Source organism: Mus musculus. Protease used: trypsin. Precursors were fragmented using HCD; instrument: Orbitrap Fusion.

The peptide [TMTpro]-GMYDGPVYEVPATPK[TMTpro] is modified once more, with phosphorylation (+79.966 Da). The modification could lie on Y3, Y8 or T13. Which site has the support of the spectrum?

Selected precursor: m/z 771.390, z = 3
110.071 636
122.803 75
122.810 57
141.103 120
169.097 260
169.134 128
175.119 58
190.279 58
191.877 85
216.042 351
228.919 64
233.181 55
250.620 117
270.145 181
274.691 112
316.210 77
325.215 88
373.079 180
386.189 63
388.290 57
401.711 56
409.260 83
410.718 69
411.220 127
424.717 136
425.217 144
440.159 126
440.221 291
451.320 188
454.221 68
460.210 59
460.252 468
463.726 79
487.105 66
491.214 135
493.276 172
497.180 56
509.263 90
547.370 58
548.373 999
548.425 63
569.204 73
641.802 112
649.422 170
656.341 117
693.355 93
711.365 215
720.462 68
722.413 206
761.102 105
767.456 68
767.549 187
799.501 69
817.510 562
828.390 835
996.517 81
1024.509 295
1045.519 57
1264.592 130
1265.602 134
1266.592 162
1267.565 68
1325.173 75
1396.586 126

The site that agrees with b(3) at 656.341, b(5) at 828.390 and b(7) at 1024.509 is Y8 and not Y3. Y8, not T13, is consistent with y(3) at 649.422, y(5) at 817.510 and b(9) at 1396.586. Localized to Y8: [TMTpro]-GMYDGPVY[Phospho]EVPATPK[TMTpro].

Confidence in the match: 0.99
Annotation: immonium Y(ph) = 216.042, int(PAT) = 270.145, y(2)++ = 274.691, y(3)-H2O++ = 316.210, y(3)++ = 325.215, y(5)++ = 409.260, int(PVY[Phospho]) = 440.159, y(1) = 451.320, b(2) = 493.276, int(GPVY[Phospho]) = 497.180, y(2) = 548.373, int(PVY[Phospho]E) = 569.204, y(3) = 649.422, b(3) = 656.341, y(4) = 720.462, y(5)-H2O = 799.501, y(5) = 817.510, b(5) = 828.390, a(7) = 996.517, b(7) = 1024.509, b(9) = 1396.586